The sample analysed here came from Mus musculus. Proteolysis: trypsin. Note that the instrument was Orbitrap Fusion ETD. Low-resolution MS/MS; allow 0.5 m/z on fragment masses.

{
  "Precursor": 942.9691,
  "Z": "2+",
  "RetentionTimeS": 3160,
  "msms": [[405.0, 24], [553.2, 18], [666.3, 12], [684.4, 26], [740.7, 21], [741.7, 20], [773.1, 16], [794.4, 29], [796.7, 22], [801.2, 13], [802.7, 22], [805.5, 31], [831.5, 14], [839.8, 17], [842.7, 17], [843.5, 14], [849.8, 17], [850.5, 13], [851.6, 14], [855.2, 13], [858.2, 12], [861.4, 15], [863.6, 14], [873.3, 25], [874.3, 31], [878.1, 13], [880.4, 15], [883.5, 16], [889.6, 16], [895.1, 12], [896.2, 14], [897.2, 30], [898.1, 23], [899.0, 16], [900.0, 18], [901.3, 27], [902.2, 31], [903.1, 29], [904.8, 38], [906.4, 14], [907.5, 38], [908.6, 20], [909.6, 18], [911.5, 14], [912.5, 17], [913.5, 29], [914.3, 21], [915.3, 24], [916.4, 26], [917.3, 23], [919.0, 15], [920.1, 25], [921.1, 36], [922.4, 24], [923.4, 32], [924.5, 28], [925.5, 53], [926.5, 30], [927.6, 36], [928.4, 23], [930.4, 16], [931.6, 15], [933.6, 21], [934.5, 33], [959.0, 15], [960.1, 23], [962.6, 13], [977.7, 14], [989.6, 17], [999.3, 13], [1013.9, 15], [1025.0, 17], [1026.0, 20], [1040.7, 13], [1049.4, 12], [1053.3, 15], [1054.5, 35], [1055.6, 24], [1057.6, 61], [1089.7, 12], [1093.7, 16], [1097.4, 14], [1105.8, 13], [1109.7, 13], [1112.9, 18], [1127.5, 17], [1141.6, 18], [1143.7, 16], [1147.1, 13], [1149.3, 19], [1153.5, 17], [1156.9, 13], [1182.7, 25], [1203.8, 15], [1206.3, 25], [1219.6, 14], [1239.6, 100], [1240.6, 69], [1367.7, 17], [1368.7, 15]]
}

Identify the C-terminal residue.
R = arginine.

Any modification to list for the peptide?
Yes - carbamidomethylation on C1.

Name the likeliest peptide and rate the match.
C(+57.02)DELKGQFLQLSQYR
Match confidence: near certain
Next best: none close

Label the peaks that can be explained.
553.2 y4, 666.3 y5, 794.4 y6, 907.5 y7, 1054.5 y8, 1182.7 y9, 1239.6 y10, 1367.7 y11, 805.5 y13^2+, 405.0 b3, 831.5 b7, 1219.6 b10, 908.6 y7 isotope, 1055.6 y8 isotope, 1240.6 y10 isotope, 1368.7 y11 isotope

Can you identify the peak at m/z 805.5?
Peak at m/z 805.5, assigned y13^2+: the last 13 residues (ELKGQFLQLSQYR), charge 2+.